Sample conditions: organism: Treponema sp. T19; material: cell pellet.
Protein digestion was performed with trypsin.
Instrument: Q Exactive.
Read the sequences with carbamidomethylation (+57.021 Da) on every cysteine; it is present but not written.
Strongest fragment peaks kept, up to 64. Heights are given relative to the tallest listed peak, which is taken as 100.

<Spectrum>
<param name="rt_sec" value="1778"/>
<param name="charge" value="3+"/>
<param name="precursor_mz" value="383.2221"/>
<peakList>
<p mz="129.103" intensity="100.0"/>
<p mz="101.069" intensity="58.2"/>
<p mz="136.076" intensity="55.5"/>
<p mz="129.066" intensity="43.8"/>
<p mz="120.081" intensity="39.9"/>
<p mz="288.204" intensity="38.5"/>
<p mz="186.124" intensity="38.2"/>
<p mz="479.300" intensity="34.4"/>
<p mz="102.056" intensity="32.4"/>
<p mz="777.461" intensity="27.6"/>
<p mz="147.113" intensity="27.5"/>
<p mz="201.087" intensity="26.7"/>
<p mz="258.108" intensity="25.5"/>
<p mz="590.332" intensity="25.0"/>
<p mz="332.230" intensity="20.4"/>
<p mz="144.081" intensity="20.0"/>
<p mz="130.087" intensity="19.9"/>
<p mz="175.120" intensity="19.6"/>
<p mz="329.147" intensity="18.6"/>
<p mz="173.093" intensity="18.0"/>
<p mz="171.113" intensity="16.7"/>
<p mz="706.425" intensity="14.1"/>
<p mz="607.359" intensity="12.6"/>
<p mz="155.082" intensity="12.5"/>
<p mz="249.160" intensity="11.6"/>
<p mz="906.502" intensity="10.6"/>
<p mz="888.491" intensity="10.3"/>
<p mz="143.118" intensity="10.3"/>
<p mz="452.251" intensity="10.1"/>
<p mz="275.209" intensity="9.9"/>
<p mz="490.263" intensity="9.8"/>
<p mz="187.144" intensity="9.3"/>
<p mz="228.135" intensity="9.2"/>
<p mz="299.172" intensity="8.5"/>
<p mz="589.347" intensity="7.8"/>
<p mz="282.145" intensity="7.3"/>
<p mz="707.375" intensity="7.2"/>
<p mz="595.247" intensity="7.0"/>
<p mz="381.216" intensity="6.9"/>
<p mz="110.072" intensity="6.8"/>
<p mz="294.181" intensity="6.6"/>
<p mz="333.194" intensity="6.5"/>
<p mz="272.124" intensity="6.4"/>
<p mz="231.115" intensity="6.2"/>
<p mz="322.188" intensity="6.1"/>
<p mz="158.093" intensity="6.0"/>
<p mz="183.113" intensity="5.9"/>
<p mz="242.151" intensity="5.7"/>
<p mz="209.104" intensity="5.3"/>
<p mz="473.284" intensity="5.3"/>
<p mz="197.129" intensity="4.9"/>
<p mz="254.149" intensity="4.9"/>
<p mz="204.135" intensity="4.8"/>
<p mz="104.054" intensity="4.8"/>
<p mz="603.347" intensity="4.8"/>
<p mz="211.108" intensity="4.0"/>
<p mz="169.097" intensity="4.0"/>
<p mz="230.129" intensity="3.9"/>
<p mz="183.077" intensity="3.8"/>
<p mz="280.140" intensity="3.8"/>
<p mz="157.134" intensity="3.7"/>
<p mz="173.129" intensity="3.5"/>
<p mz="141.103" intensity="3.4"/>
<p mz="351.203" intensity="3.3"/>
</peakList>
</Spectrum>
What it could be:
1. IGAEAVQFGKK (almost certain)
Molecular formula: C52H86N14O15 | Share of listed intensity explained: 48% | Cleavages seen: 9 of 10 | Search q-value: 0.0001 | Protein: Alcohol dehydrogenase iron-type/glycerol dehydrogenase GldA domain-containing protein (HMPREF9195_00944, A0AA87NMD1) | Neutral mass: 1146.644 Da
Peak identities: 102.056 is immonium E; 120.081 is immonium F; 129.103 is y1-H2O; 130.087 is y1-NH3; 143.118 is a2; 147.113 is y1; 171.113 is b2; 242.151 is b3; 258.108 is int(GAE); 272.124 is int(AEA); 275.209 is y2; 299.172 is int(AVQ); 329.147 is int(GAEA); 332.230 is y3; 333.194 is int(FGK); 479.300 is y4; 590.332 is y5-NH3; 607.359 is y5; 706.425 is y6; 777.461 is y7; 888.491 is y8-H2O; 906.502 is y8